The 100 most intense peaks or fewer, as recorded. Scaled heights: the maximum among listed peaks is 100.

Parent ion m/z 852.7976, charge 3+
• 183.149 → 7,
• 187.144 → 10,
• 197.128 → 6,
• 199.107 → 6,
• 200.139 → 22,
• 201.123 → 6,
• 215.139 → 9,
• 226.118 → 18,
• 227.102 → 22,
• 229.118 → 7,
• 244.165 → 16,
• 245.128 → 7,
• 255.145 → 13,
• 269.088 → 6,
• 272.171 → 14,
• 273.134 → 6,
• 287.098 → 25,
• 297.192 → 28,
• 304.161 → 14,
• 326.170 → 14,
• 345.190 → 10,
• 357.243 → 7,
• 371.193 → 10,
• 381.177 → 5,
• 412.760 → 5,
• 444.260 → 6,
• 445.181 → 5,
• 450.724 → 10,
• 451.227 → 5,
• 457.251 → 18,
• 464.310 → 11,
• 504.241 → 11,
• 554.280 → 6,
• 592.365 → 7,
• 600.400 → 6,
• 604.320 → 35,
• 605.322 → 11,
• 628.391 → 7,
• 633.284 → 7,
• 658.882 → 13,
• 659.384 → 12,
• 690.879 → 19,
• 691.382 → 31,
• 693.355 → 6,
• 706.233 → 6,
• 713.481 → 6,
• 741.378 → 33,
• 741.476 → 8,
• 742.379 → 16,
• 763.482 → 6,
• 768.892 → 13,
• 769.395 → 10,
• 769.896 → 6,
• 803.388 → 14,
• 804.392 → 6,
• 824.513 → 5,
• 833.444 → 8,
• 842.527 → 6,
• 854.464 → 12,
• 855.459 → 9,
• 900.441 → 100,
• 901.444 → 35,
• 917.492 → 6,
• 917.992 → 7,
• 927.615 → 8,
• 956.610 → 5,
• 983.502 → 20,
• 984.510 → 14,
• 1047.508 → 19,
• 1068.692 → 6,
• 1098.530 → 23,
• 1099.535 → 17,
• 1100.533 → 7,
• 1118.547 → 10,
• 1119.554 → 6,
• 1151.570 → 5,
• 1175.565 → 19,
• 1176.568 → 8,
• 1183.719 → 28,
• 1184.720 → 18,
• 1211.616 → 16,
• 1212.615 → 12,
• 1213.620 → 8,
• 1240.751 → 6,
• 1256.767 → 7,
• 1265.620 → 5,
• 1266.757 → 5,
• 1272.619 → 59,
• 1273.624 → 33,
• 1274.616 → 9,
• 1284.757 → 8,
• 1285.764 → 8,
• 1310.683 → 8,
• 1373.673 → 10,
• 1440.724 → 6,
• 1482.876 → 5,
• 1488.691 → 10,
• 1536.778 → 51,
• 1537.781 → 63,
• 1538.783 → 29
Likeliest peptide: FRKPVITLIDTPGAFPGIEAEER (0.99)
Calculated monoisotopic mass: 2555.3748 Da
Precursor mass error: -1.5 ppm
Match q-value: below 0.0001
Protein match: Acetyl-coenzyme A carboxylase carboxyl transferase subunit alpha (accA, Q8KG09)
Residues: 165-187
Organism: Chlorobaculum tepidum
Residues whose order the peaks leave open: F1-V5, G17-I18, A20-E21, E22-R23
Matched peaks:
y2: 304.161
y4: 504.241
y5: 633.284
y7: 803.388
y8: 900.441
y8^2: 450.724
y9: 1047.508
y10: 1118.547
y11: 1175.565
y12: 1272.619
y13: 1373.673
y14: 1488.691
b5: 628.391
b6: 741.476
b7: 842.527
b9: 1068.692
b10: 1183.719
b10^2: 592.365
b11: 1284.757
b7-18: 824.513
b7-18^2: 412.760
b11-18: 1266.757
a5: 600.400
a6: 713.481
a11: 1256.767
int(PGA): 226.118
int(GIEA): 371.193
y8^2 13C: 451.227
y7 13C: 804.392
y8 13C: 901.444
y10 13C: 1119.554
y11 13C: 1176.568
b10 13C: 1184.720
y12 13C: 1273.624
b11 13C: 1285.764

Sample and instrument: Species: Chlorobaculum tepidum TLS. The digestion used trypsin. Dissociation method: HCD.